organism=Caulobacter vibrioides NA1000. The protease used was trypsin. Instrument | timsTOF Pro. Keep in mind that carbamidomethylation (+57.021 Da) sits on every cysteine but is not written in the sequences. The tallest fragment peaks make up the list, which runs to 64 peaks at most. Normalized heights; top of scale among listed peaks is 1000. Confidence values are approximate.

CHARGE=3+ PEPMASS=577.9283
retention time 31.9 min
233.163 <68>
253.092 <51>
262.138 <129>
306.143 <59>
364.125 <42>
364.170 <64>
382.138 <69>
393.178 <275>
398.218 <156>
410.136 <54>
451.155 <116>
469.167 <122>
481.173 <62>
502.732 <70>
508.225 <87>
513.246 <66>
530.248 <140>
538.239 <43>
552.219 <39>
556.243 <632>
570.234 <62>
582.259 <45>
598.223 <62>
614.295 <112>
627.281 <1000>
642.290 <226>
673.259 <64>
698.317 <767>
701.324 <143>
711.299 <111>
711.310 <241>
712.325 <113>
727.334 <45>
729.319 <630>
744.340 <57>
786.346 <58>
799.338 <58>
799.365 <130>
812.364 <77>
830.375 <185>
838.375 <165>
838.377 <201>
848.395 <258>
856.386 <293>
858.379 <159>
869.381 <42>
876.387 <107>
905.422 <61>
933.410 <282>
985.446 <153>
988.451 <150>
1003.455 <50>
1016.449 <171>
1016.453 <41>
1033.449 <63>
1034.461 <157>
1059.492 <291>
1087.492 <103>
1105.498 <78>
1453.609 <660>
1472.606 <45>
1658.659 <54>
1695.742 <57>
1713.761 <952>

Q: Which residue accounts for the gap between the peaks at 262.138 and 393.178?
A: They sit 131.040 apart, and that matches methionine (M) (residue mass 131.040).

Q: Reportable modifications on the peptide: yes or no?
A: Modifications to report: none.

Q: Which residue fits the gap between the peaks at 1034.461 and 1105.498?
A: Subtraction gives 71.037, which matches the residue mass of alanine (A) (71.037).

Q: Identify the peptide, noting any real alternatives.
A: FIHDESFGTAAYMDK (prob. 99%)

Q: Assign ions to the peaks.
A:
262.138: y2
393.178: y3
556.243: y4
627.281: y5
698.317: y6
799.365: y7
856.386: y8
1003.455: y9
398.218: b3
513.246: b4
642.290: b5
729.319: b6
876.387: b7
933.410: b8
1034.461: b9
1105.498: b10
838.377: y8-H2O
985.446: y9-H2O
1453.609: y13-H2O
711.310: b6-H2O
858.379: b7-H2O
1016.449: b9-H2O
1087.492: b10-H2O
233.163: a2
614.295: a5
701.324: a6
848.395: a7
253.092: internal HD
306.143: internal FGT
364.125: internal HDE-H2O
382.138: internal HDE
410.136: internal YMD
469.167: internal HDES
481.173: internal AYMD

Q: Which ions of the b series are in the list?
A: b3, b4, b5, b6, b7, b8, b9 and b10.

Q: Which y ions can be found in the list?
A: y2, y3, y4, y5, y6, y7, y8 and y9.

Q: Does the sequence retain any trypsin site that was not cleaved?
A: Zero missed sites.